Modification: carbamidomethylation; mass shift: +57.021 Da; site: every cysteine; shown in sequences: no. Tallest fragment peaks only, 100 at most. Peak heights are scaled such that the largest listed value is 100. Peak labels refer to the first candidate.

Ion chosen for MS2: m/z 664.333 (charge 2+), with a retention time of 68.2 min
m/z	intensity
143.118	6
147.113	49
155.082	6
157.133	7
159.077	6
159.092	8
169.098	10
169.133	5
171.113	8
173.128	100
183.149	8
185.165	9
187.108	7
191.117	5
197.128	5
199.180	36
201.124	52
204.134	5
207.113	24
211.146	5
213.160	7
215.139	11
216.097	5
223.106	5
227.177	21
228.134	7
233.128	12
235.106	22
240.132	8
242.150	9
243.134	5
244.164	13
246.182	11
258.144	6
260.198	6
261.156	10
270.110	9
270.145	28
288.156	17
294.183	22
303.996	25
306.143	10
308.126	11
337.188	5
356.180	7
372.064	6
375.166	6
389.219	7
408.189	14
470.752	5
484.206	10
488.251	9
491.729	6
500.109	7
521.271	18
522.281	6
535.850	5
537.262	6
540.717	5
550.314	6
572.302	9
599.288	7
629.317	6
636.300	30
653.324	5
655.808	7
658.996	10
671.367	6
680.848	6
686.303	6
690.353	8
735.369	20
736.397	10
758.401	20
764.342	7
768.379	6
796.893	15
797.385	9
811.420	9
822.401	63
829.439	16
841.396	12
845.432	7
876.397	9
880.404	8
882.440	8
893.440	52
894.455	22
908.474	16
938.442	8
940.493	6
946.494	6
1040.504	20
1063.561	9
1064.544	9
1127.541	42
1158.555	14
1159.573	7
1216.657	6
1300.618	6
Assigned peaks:
y1+ +K: 147.113
y2+ +N: 261.156
y3+ +M(ox): 408.189
y4+ +L: 521.271
y5+ +D: 636.300
y6+ +V: 735.369
y7+ +S: 822.401
y8+ +A: 893.440
y9+ +F: 1040.504
y10+ +S: 1127.541
b2+ +SL: 201.124
b3+ +S: 288.156
y5-CH4SO+: 572.302
y6-CH4SO+: 671.367
y7-CH4SO+: 758.401
y8-CH4SO+: 829.439
b3-H2O+: 270.145
b5-H2O+: 488.251
a2+: 173.128
int AS: 159.077
int SV-H2O: 169.098
int SV: 187.108
int SF-CO: 207.113
int SF: 235.106
int ASV-H2O: 240.132
int ASV: 258.144
int SFA: 306.143
Best match: SLSFASVDLM(ox)NK
Estimated confidence: firm, 99%
Matched intensity: 51%
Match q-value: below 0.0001
Species: Bos taurus
Precursor neutral mass: 1326.651 Da
Stretches of unproven order: S1-L2

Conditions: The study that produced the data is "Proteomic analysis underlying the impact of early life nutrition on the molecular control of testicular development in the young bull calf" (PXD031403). Sample species: Bos taurus. Sample conditions: material: testes parenchyma. The protein sample was treated with trypsin for digestion. How were the spectra acquired? On Q Exactive, using HCD.